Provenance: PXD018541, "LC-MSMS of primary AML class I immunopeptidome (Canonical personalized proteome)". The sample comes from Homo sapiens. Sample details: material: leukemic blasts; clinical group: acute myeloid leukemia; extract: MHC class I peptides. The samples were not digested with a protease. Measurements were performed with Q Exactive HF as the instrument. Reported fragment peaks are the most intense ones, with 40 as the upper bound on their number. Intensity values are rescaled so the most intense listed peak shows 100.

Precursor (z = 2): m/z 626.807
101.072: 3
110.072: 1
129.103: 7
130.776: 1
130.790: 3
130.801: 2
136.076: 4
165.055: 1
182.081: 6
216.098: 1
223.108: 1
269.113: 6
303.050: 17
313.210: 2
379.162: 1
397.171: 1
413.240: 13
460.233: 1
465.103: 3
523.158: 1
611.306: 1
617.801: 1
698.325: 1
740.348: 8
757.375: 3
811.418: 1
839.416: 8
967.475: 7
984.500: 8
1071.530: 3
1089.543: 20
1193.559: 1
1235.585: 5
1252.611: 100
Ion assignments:
101.072	imm(Q)
136.076	imm(Y)
182.081	y1
269.113	y2
313.210	b2
379.162	y3-H2O
397.171	y3
611.306	b4-NH3
617.801	prec-H2O++
740.348	b5-NH3
757.375	b5
839.416	b6-NH3
967.475	b7-NH3
984.500	b7
1071.530	b8
1252.611	prec
Best match: RRWEEVQSY
Match probability: 99%
PTMs: none
Formula: C55H81N17O17
Calculated monoisotopic mass: 1251.5996 Da
Intensity explained: 66%
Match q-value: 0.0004
Order not shown by the fragments: W3-E5